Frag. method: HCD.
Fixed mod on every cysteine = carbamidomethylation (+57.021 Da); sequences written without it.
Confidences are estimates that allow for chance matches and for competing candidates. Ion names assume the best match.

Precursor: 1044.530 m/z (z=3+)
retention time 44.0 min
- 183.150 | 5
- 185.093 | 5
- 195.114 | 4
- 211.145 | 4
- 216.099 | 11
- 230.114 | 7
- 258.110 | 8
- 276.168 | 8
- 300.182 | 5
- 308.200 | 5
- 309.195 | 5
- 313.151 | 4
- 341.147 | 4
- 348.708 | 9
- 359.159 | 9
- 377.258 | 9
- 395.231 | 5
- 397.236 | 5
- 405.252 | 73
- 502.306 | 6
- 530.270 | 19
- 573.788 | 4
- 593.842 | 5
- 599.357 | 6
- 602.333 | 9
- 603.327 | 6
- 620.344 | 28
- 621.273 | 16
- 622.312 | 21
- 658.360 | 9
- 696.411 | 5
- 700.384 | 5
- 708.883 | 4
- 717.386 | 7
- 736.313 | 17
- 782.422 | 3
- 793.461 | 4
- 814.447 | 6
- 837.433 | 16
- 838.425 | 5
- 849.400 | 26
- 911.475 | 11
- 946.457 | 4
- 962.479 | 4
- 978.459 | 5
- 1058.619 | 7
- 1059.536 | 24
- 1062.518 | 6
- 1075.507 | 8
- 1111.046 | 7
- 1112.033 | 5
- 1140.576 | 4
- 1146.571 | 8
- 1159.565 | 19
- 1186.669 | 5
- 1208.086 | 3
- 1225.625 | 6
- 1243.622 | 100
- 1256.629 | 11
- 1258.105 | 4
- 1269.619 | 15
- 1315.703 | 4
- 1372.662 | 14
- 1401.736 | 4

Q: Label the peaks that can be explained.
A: y2 +TR (276.168) | y6 (736.313) | y7 +L (849.400) | y8 +I (962.479) | y9 +P (1059.536) | y9²⁺ (530.270) | y10 +S (1146.571) | y10²⁺ (573.788) | y11 +P (1243.622) | y11²⁺ (622.312) | y12 +E (1372.662) | y19²⁺ (1062.518) | y20²⁺ +P (1111.046) | y21²⁺ +P (1159.565) | y22²⁺ +P (1208.086) | y23²⁺ +P (1256.629) | b2 +SQ (216.099) | b3 +P (313.151) | b6 +PPL (620.344) | b7 +P (717.386) | b8 +P (814.447) | b14 (1401.736) | y11-H2O (1225.625) | b6-H2O (602.333) | PL-CO internal (183.150) | PS internal (185.093) | PP internal (195.114) | PL internal (211.145) | TQ internal (230.114) | QE internal (258.110) | PPL internal (308.200) | QET-H2O internal (341.147) | QET internal (359.159) | PSPI internal (395.231) | PPPL internal (405.252) | PPPLP internal (502.306) | PPPLPP internal (599.357)

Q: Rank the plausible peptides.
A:
1. SQPPPLPPPPPPAQETQEPSPILDSEETR: 99%